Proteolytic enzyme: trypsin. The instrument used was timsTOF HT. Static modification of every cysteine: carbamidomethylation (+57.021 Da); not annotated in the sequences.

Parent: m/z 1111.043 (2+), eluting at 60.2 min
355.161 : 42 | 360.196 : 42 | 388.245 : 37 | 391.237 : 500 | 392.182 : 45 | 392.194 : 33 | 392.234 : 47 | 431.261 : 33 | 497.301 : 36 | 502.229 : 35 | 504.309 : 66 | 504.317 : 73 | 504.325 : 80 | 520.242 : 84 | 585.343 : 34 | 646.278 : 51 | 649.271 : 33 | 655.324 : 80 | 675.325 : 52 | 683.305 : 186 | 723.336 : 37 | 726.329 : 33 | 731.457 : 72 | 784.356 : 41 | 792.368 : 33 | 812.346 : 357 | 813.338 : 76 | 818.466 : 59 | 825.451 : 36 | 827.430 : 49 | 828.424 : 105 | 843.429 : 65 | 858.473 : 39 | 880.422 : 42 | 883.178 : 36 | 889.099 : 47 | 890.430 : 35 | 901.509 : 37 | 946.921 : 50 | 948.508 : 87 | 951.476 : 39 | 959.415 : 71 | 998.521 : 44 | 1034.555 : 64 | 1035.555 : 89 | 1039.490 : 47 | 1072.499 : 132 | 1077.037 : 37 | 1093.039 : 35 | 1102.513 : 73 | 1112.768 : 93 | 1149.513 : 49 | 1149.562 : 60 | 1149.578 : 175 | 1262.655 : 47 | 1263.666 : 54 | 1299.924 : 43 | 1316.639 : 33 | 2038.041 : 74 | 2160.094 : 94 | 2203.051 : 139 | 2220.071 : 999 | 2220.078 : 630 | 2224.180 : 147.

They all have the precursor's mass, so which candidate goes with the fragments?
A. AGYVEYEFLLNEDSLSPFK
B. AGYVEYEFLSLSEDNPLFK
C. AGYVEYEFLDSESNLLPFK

Candidate C, AGYVEYEFLDSESNLLPFK.

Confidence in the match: 99%
Assignments:
| m/z | ion |
|---|---|
| 391.237 | y3 |
| 392.182 | internal-YVE |
| 502.229 | b5-H2O |
| 504.317 | y4 |
| 520.242 | b5 |
| 683.305 | b6 |
| 784.356 | a7 |
| 812.346 | b7 |
| 818.466 | y7 |
| 959.415 | b8 |
| 1034.555 | y9 |
| 1072.499 | b9 |
| 1102.513 | precursor-NH3++ |
| 1149.578 | y10 |
| 1262.655 | y11 |
| 1263.666 | y11 M+1 |